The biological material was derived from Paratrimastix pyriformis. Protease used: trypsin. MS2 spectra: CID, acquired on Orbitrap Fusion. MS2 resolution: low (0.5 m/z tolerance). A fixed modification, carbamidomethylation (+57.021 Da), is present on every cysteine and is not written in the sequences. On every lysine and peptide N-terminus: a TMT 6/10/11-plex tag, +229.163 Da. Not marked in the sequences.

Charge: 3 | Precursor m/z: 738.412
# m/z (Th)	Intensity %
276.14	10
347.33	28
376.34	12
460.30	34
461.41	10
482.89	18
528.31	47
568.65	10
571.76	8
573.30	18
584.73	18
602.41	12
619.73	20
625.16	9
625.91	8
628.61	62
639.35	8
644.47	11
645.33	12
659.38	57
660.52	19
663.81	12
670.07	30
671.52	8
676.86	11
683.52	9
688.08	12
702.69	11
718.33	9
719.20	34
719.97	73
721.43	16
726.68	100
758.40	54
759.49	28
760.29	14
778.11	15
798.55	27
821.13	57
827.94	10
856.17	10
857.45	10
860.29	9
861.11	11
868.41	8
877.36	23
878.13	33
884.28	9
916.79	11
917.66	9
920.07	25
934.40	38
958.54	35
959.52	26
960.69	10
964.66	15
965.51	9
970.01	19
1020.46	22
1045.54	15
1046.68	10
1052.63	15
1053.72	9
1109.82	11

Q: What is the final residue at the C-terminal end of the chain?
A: It is arginine (R).

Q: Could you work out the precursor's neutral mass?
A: 2212.214 Da, obtained as 3 × (m/z − 1.00728).

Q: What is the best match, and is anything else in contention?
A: VCGLPSDPLSTVNAIIATR [confident]

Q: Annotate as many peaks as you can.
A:
* 628.61 = y(12)^2 or b(10)^2
* 821.13 = b(14)^2
* 659.38 = b(4)
* 758.40 = y(7)
* 528.31 = b(3)-18 or b(8)^2
* 934.40 = b(16)^2
* 958.54 = y(9) or b(7)
* 460.30 = y(4)
* 670.07 = b(11)-18^2
* 759.49 = y(7) 13C
* 347.33 = y(3)
* 970.01 = b(17)^2
* 660.52 = b(4) 13C
* 573.30 = y(5)
* 584.73 = b(9)^2
* 1045.54 = y(10)
* 778.11 = y(15)^2
* 644.47 = y(6)
* 461.41 = y(4) 13C
* 1046.68 = y(10) 13C
* 276.14 = y(2)
* 857.45 = y(8)

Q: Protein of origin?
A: Dynein heavy chain 6 (PAPYR_2507, A0ABQ8UQE6), residues 562 to 580.

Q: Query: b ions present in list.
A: b4, b9, b14, b16 and b17.

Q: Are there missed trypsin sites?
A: None were missed.

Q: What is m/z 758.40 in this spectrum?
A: m/z 758.40 is y(7): the last 7 residues (NAIIATR), charge 1+.